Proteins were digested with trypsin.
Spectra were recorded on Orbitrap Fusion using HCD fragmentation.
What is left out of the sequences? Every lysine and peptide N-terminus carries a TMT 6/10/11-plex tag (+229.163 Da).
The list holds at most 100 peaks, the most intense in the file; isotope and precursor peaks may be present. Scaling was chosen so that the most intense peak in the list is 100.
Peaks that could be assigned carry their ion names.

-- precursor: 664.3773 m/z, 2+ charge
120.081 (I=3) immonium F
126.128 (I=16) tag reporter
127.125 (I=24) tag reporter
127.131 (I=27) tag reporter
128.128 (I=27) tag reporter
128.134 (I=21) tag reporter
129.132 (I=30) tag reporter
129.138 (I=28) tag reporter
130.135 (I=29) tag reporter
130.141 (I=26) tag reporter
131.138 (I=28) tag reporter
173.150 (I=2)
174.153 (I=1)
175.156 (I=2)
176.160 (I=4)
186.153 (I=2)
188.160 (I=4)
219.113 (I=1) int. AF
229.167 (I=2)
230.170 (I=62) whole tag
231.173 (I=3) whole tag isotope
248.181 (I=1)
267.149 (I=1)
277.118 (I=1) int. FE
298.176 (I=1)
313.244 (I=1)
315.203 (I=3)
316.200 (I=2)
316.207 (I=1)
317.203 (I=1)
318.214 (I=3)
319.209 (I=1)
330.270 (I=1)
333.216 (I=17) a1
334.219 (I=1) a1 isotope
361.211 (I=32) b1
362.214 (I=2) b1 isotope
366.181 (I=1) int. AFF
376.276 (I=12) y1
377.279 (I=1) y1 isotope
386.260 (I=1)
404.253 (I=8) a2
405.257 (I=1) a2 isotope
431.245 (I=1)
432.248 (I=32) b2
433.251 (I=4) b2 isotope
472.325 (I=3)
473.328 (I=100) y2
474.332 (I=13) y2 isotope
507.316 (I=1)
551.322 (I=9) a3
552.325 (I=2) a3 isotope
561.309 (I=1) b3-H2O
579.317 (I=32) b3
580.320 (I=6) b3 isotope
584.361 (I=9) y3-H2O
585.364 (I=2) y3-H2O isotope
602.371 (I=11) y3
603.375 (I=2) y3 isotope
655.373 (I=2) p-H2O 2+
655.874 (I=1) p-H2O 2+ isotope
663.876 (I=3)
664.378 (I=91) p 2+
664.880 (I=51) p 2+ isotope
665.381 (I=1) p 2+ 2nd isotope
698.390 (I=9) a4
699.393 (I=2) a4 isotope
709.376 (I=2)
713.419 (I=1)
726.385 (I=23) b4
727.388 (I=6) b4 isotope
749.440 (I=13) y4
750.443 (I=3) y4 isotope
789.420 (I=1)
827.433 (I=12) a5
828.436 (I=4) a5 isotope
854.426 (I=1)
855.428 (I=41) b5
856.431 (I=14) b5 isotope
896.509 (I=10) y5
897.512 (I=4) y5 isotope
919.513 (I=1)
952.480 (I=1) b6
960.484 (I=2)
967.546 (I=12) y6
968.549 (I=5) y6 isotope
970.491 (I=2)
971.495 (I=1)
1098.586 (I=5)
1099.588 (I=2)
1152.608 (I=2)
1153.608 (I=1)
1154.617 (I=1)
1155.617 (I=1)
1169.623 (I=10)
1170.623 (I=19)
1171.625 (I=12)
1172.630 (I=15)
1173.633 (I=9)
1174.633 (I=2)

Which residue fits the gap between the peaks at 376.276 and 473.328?
The peaks are 97.052 apart, matching proline (P) with residue mass 97.053.

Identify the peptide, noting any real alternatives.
{"MAFFEPK": 0.99}

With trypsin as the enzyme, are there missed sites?
No.

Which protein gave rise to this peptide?
RE15281p (Papss-RD, C9QP52), residues 660 to 666 (other genes whose proteins hold it: 1).